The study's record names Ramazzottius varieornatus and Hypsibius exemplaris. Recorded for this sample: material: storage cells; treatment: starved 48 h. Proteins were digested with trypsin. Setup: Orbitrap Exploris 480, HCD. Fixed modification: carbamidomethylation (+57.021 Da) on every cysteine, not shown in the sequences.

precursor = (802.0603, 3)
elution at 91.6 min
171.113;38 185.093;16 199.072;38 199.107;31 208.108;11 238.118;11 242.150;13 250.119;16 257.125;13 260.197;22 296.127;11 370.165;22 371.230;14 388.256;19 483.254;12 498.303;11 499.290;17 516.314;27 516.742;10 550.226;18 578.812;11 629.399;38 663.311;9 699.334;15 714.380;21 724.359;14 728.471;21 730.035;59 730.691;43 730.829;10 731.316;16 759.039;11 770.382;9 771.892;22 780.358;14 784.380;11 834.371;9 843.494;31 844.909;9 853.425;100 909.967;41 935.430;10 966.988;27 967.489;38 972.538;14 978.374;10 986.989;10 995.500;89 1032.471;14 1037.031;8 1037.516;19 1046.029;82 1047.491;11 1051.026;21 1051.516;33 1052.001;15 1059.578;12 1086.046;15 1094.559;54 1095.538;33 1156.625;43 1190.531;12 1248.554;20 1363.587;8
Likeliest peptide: [+42.0106]-SSPTGNIYDRDPSEDVIQQLK (99%)
Molecular formula: C102H162N28O39; Calculated monoisotopic mass: 2403.1554 Da; Precursor mass error: +1.5 ppm; Share of listed intensity explained: 74%; Cleavages seen: 17 of 20; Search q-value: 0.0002; Protein match: transketolase (RvY_05085-1, A0A1D1V0K1); Taxon: Ramazzottius varieornatus; Stretches of unproven order: S1-S2, R10-D11, L20-K21
Annotated peaks: 260.197 (y2), 388.256 (y3), 516.314 (y4), 629.399 (y5), 728.471 (y6), 843.494 (y7), 972.538 (y8), 1059.578 (y9), 1156.625 (y10), 578.812 (y10 2+), 714.380 (y12 2+), 771.892 (y13 2+), 853.425 (y14 2+), 909.967 (y15 2+), 966.988 (y16 2+), 995.500 (y17 2+), 1046.029 (y18 2+), 1094.559 (y19 2+), 730.035 (y19 3+), 699.334 (b7), 1248.554 (b11), 371.230 (y3-NH3), 498.303 (y4-H2O), 499.290 (y4-NH3), 844.909 (y14-NH3 2+), 986.989 (y17-NH3 2+), 1037.516 (y18-NH3 2+), 1086.046 (y19-NH3 2+), 199.072 (b2-H2O), 296.127 (b3-H2O), 171.113 (int. PT-CO), 185.093 (int. SP), 199.107 (int. PT), 242.150 (int. IQ), 257.125 (int. QQ), 483.254 (int. PTGNI), 550.226 (int. YDRD), 967.489 (y16 2+ isotope)